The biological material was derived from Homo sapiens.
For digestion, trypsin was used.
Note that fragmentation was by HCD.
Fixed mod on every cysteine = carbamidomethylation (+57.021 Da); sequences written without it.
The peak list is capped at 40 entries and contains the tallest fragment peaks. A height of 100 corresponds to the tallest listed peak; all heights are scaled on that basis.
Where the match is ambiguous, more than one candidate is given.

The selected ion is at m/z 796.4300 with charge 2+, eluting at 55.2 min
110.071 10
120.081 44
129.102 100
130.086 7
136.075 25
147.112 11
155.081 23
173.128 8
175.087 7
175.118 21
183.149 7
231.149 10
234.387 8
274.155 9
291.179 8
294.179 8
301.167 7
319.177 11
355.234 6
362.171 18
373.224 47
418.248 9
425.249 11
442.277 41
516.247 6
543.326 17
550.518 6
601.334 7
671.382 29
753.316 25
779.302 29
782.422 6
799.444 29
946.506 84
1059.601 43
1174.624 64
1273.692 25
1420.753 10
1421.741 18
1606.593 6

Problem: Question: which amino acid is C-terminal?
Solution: Residue: arginine (R).

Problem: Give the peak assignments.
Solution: y1 +R = 175.118, y4 +PLG = 442.277, y5 +T = 543.326, y6 +Q = 671.382, y7 +Q = 799.444, y8 +F = 946.506, y9 +I = 1059.601, y10 +D = 1174.624, y11 +V = 1273.692, y12 +F = 1420.753, b2 +(carb)-KF = 319.177, b3 +V = 418.248, y4-NH3 = 425.249, y7-NH3 = 782.422, b2-H2O = 301.167, b4-NH3 = 516.247, a2 = 291.179, int FVD = 362.171, imm. F = 120.081

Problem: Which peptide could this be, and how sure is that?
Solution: (carb)-KFVDIFQQTPLGR
Estimated probability: 99%